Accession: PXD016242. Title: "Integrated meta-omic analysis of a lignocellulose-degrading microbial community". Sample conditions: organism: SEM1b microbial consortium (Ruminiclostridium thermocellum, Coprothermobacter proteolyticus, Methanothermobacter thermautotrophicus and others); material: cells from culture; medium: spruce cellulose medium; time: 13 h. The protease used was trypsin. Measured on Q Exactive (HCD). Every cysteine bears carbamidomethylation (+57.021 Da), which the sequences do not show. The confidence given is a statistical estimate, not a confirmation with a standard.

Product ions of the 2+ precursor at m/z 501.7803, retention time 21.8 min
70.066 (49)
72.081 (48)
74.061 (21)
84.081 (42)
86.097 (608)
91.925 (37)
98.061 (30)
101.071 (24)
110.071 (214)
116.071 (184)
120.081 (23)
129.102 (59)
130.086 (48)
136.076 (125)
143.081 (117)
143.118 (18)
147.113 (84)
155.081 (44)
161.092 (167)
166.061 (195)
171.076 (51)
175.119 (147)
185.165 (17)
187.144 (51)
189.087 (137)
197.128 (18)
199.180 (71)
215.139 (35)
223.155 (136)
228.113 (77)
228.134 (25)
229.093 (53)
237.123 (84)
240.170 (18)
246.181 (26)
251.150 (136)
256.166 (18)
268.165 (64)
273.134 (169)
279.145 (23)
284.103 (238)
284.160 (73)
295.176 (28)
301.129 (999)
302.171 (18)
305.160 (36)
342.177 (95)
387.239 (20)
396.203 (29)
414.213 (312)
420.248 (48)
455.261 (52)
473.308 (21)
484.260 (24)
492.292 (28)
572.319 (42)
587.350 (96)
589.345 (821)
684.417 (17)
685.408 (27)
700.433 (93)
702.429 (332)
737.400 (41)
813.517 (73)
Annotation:
175.12: y1+
492.29: y4+
589.35: y5+
295.18: y5++
702.43: y6+
420.25: y7++
301.13: b2+
414.21: b3+
305.16: y2-NH3+
572.32: y5-NH3+
685.41: y6-NH3+
396.20: b3-H2O+
273.13: a2+
155.08: int(PG)
223.16: int(HL-CO)
251.15: int(HL)
268.17: int(LPG)
70.07: imm P
86.10: imm L/I
110.07: imm H
120.08: imm F
136.08: imm Y
Ranked matches:
  YHLPGIFR (98%)
Modified residues: none | Formula: C49H71N13O10 | Monoisotopic mass: 1001.5447 Da | Share of listed intensity explained: 63% | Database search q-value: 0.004 | Protein match: Putative creatinine amidohydrolase (Cst_c10320, L7VIX2) | Neutral mass: 1001.546 Da | Order not shown by the fragments: G5-F7
Probable second peptide in the scan: STLINNLVK [z=2] - y1+ 147.11, b2+ 189.09, y2+ 246.18, b3+ 302.17, y4+ 473.31, y5+ 587.35, y6+ 700.43, y7+ 813.52